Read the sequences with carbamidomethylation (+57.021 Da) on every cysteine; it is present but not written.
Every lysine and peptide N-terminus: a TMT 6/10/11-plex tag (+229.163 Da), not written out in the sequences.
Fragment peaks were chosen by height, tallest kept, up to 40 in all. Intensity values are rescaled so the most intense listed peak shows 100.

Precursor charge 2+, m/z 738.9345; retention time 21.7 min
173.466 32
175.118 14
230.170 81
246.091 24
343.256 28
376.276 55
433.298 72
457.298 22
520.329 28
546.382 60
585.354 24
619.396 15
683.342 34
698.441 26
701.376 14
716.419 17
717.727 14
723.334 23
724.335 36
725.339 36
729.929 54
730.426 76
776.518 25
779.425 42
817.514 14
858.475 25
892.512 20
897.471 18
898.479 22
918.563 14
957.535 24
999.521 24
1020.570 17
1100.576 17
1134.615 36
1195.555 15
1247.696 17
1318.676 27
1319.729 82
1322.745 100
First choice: LNQLCVSGK (almost certain)
PTMs: only the fixed ones; Elemental formula: C58[13C]8H115N15[15N]2O18S; Theoretical neutral mass: 1475.8536 Da; Share of listed intensity explained: 49%; Backbone bonds with an ion: 8 of 8; From protein: Pherophorin-C3 protein (CHLRE_06g278162v5, Q3HTK4); Taxon: Chlamydomonas reinhardtii
Assigned peaks:
173.466 32 none
175.118 14 none
230.170 81 whole tag
246.091 24 none
343.256 28 b1+
376.276 55 y1+
433.298 72 y2+
457.298 22 b2+
520.329 28 y3+
546.382 60 none
585.354 24 b3+
619.396 15 y4+
683.342 34 none
698.441 26 b4+
701.376 14 none
716.419 17 none
717.727 14 none
723.334 23 none
724.335 36 none
725.339 36 none
729.929 54 parent-H2O++
730.426 76 parent-NH3++
776.518 25 none
779.425 42 y5+
817.514 14 none
858.475 25 b5+
892.512 20 y6+
897.471 18 none
898.479 22 none
918.563 14 none
957.535 24 b6+
999.521 24 none
1020.570 17 y7+
1100.576 17 none
1134.615 36 y8+
1195.555 15 none
1247.696 17 none
1318.676 27 none
1319.729 82 none
1322.745 100 none

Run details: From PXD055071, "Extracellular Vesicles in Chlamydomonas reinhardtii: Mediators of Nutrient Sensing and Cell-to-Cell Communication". The sample material stems from Chlamydomonas reinhardtii. Sample details: material: extracellular vesicles from culture medium. Protease: trypsin. Note that the data were acquired on Orbitrap Fusion with HCD fragmentation.